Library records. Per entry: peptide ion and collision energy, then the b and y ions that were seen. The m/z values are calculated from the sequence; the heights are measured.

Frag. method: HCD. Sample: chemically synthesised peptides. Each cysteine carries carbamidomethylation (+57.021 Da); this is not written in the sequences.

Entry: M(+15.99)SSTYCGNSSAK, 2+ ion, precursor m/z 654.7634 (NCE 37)
[1161.484,12] "y11";
[1074.452,32] "y10";
[987.420,38] "y9";
[886.372,57] "y8";
[723.309,100] "y7";
[563.278,76] "y6";
[506.257,15] "y5";
[443.690,5] "y8++";
[423.154,4] "b4";
[392.214,36] "y4";
[322.107,5] "b3";
[305.182,32] "y3";
[235.075,87] "b2";
[218.150,25] "y2";
[147.113,31] "y1"

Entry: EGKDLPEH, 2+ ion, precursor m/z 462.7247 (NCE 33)
[795.400,2] "y7";
[769.373,4] "b7";
[738.378,2] "y6";
[610.283,15] "y5";
[543.277,5] "b5";
[495.256,11] "y4";
[430.193,4] "b4";
[398.203,6] "y7++";
[382.172,40] "y3";
[369.693,3] "y6++";
[315.166,1] "b3";
[285.119,6] "y2";
[156.077,100] "y1"

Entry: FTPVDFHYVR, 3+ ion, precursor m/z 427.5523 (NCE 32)
[935.473,33] "y7";
[836.405,100] "y6";
[721.378,55] "y5";
[574.310,43] "y4";
[567.291,2] "y9++";
[516.767,36] "y8++";
[468.240,40] "y7++";
[437.251,58] "y3";
[418.706,33] "y6++";
[361.193,29] "y5++";
[287.658,33] "y4++";
[274.187,16] "y2";
[249.123,23] "b2";
[175.119,27] "y1"

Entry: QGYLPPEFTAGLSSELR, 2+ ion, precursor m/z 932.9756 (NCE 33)
[1516.801,5] "y14";
[1403.717,76] "y13";
[1306.664,23] "y12";
[1209.611,5] "y11";
[1080.568,10] "y10";
[933.500,13] "y9";
[832.452,7] "y8";
[761.415,8] "y7";
[704.394,1] "y6";
[702.362,100] "y13++";
[653.836,9] "y12++";
[591.310,5] "y5";
[559.287,1] "b5";
[504.278,2] "y4";
[462.235,6] "b4";
[349.151,78] "b3";
[288.203,9] "y2";
[186.087,12] "b2";
[175.119,4] "y1"

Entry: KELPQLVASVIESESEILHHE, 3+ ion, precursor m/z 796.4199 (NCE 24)
[1322.622,13] "y11";
[1307.757,11] "b12";
[1209.538,37] "y10";
[1178.714,13] "b11";
[1130.079,37] "y20++";
[1080.496,57] "y9";
[1065.630,56] "b10";
[1052.070,16] "b19++";
[1009.015,100] "y18++";
[993.464,27] "y8";
[983.541,8] "b18++";
[966.562,14] "b9";
[926.999,21] "b17++";
[896.460,9] "y16++";
[879.530,11] "b8";
[870.457,12] "b16++";
[864.421,57] "y7";
[839.918,8] "y15++";
[808.493,44] "b7";
[805.935,9] "b15++";
[777.389,36] "y6";
[762.419,8] "b14++";
[754.865,13] "y13++";
[711.349,9] "y12++";
[709.424,18] "b6";
[697.898,9] "b13++";
[661.815,28] "y11++";
[654.382,31] "b12++";
[648.346,31] "y5";
[605.273,32] "y10++";
[589.861,26] "b11++";
[540.751,27] "y9++";
[535.262,44] "y4";
[533.319,17] "b10++";
[483.785,14] "b9++";
[440.269,11] "b8++";
[432.714,15] "y7++";
[422.178,45] "y3";
[404.750,10] "b7++";
[371.229,57] "b3";
[355.216,5] "b6++";
[285.119,24] "y2";
[258.145,6] "b2";
[148.060,33] "y1"

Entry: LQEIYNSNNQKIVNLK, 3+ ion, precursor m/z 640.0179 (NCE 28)
[1434.770,2] "y12";
[1271.707,4] "y11";
[1157.664,5] "y10";
[1070.632,3] "y9";
[962.458,2] "b8";
[956.589,3] "y8";
[902.981,6] "y15++";
[886.471,2] "b15++";
[842.546,2] "y7";
[838.952,100] "y14++";
[774.431,37] "y13++";
[723.373,1] "b12++";
[717.889,76] "y12++";
[714.487,5] "y6";
[636.357,32] "y11++";
[586.392,9] "y5";
[579.336,16] "y10++";
[535.819,3] "y9++";
[484.277,4] "b4";
[478.798,1] "y8++";
[473.308,13] "y4";
[374.240,17] "y3";
[371.193,34] "b3";
[260.197,8] "y2";
[242.150,64] "b2";
[147.113,9] "y1"